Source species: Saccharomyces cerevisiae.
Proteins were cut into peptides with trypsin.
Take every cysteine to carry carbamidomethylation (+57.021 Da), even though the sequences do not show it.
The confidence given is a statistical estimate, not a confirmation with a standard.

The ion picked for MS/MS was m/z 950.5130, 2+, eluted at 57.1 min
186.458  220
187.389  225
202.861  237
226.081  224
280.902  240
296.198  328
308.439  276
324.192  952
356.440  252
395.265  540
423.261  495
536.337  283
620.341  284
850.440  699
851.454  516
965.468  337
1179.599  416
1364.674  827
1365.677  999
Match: [Gln->pyro-Glu]-QIVVIGQTLDGSSPSFLR (fairly confident, 90%)
Mods: cyclisation to pyroglutamate on the N-terminus | Precursor error: +0.7 ppm | Backbone bonds with an ion: 6 of 17 | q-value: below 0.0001 | Source protein: Sulfite reductase [NADPH] flavoprotein component (MET10, P39692) | Location: 301-318 | Species: Saccharomyces cerevisiae | Order taken from the database: Q1-V3, G6-Q7, T8-L9, G11-R18
Peaks accounted for: y8 (850.440) | y9 +D (965.468) | y11 +TL (1179.599) | y13 +GQ (1364.674) | b3 +[Gln->pyro-Glu]-QIV (324.192) | b4 +V (423.261) | b5 +I (536.337) | a3 (296.198) | a4 (395.265) | y13 isotope (1365.677)